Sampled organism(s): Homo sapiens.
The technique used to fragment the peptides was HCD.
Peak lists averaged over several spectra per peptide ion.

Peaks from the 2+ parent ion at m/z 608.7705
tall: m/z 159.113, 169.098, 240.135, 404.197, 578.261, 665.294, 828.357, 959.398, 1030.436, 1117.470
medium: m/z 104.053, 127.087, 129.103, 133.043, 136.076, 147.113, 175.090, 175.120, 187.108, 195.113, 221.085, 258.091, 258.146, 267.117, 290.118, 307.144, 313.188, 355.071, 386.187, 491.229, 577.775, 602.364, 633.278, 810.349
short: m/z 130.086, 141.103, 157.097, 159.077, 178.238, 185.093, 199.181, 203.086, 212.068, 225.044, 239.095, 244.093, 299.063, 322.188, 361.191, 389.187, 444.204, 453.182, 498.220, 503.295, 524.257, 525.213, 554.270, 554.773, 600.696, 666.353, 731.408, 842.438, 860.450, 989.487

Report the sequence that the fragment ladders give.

Precursor neutral mass is 1215.526 Da (m/z 608.7705, charge state 2+).

y series, C-terminal end first, starting from the mass of water plus a proton (19.018):
y1 147.113: +128.095 = K
y(n) 307.144: +160.031 = a mass that would fit C + G
y(n) 404.197: +97.053 = P
y(n) 491.229: +87.032 = S
y(n) 578.261: +87.032 = S
y(n) 665.294: +87.033 = S
y(n) 828.357: +163.063 = Y
y(n) 959.398: +131.041 = M
y(n) 1030.436: +71.038 = A
y(n) 1117.470: +87.034 = S
The last y ion falls 99.06 short of MH+, which corresponds to V

b series, N-terminal residue first, counted from a proton (1.007):
b2 187.108: +186.101 = a mass that would fit S + V
b3 258.146: +71.038 = A
b4 389.187: +131.041 = M

These steps get as far as VSAMYSSSP{160.031}K, leaving the gaps open.

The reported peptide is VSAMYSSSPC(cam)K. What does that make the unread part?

Gap 160.031 -> C(cam) (160.031)
Total: 1215.526 Da calculated, 1215.526 Da from the precursor.

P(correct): 99%
Peaks accounted for: imm M 104.05 | y(1)-H2O 129.10 | y(1)-NH3 130.09 | imm C(cam) 133.04 | imm Y 136.08 | y(1) 147.11 | int. SP-CO 157.10 | int. SA 159.08 | a(2) 159.11 | b(2)-H2O 169.10 | int. AM-CO 175.09 | int. SP 185.09 | b(2) 187.11 | int. AM 203.09 | b(3)-H2O 240.14 | int. PC(cam) 258.09 | b(3) 258.15 | y(2)-NH3 290.12 | y(2) 307.14 | a(4) 361.19 | y(3)-H2O 386.19 | b(4) 389.19 | y(3) 404.20 | int. SAMY 453.18 | y(4) 491.23 | y(5) 578.26 | y(6) 665.29 | y(7)-H2O 810.35 | y(7) 828.36 | y(8) 959.40 | y(9) 1030.44 | y(10) 1117.47